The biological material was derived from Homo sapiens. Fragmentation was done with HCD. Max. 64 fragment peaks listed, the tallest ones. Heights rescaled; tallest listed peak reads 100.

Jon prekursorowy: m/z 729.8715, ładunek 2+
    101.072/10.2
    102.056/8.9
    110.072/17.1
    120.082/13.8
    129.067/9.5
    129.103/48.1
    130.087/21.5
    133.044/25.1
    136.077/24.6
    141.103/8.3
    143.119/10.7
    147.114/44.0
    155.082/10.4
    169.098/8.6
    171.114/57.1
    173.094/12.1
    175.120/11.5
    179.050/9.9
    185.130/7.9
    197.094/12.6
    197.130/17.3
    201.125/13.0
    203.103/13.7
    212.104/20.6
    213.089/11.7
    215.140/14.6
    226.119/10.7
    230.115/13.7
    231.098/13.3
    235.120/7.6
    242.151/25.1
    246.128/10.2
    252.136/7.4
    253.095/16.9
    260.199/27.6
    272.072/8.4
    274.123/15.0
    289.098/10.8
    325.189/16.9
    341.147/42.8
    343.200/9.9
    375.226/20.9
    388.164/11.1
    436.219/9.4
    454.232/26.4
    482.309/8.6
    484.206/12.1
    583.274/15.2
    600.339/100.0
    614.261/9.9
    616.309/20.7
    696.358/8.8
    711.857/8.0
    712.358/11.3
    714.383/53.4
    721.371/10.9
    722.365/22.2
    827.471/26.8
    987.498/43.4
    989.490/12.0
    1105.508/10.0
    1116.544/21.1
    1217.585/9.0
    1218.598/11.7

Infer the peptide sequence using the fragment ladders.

Precursor record: m/z 729.8715 | charge 2+ | neutral mass 1457.728 Da.

Reading the y ions from the C-terminus, with water plus a proton (19.018) as the start:
y1 147.114: +128.096 = K
y2 260.199: +113.085 = L/I
y3 375.226: +115.027 = D
y5 600.339: +225.113 = a gap consistent with P + Q
y6 714.383: +114.044 = N
y7 827.471: +113.088 = L/I
y8 987.498: +160.027 = C(+57.02)
y9 1116.544: +129.046 = E
y10 1217.585: +101.041 = T
Step from the final y ion to the whole peptide (MH+): 241.15 = a gap consistent with L/I + Q

b fragments, read from the N-terminus, starting with one proton (1.007):
b2 171.114: +170.107 = a gap consistent with A + V, or G + L/I
b3 242.151: +71.037 = A
b4 343.200: +101.049 = T

These singly charged ions give only part of the sequence: <170.107>ATEC(+57.02)LN<225.113>DLK. Read L as L or I.

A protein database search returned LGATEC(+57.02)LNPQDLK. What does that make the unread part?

170.107 Da is LG, whose residues add up to 170.106.
225.113 Da is PQ, whose residues add up to 225.111.
Peptide mass: 1457.718 Da (calculated).

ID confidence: very high
Marked peaks:
immonium Q	101.072
immonium E	102.056
internal GA	129.067
y1-H2O	129.103
y1-NH3	130.087
immonium C(cam)	133.044
a2	143.119
y1	147.114
internal AT-H2O	155.082
b2	171.114
internal AT	173.094
internal TE-CO	203.103
internal NP	212.104
internal TE-H2O	213.089
internal PQ	226.119
internal GAT	230.115
internal TE	231.098
b3	242.151
internal C(+57.02)L-CO	246.128
y2	260.199
internal C(+57.02)L	274.123
b4-H2O	325.189
internal PQD	341.147
b4	343.200
y3	375.226
b5-H2O	454.232
y5	600.339
b6-H2O	614.261
y6	714.383
y7	827.471
y8	987.498
y9	1116.544
y10	1217.585
y10 M+1	1218.598